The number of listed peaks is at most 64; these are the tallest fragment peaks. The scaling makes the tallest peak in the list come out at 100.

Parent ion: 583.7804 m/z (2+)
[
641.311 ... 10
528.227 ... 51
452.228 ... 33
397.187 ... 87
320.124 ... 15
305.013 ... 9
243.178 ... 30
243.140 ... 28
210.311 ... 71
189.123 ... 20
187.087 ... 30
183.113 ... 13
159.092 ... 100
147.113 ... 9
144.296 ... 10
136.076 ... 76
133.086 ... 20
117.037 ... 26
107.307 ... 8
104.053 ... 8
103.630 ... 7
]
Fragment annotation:
159.092 immonium W
397.187 b3
136.076 immonium Y
528.227 b4
189.123 y2
183.113 a2
641.311 b5
104.053 immonium M
Likeliest peptide: [Gln->pyro-Glu]-QVWMLSSYLG (prob. 90%)
PTMs: cyclisation to pyroglutamate on the N-terminus; Precursor mass error: -1.3 ppm; Intensity explained: 55%; Backbone bonds with an ion: 4 of 9; Source protein: Metalloregulation DNA-binding stress protein (mrgA, P37960); Organism: Bacillus subtilis; Measured neutral mass: 1165.546 Da

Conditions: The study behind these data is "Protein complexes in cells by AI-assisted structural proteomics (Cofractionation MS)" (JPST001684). The sample under study is from Bacillus subtilis subsp. subtilis str. 168. Conditions of this sample: strain: 168. The enzyme used for digestion was trypsin. Tandem mass spectra were obtained on Q Exactive.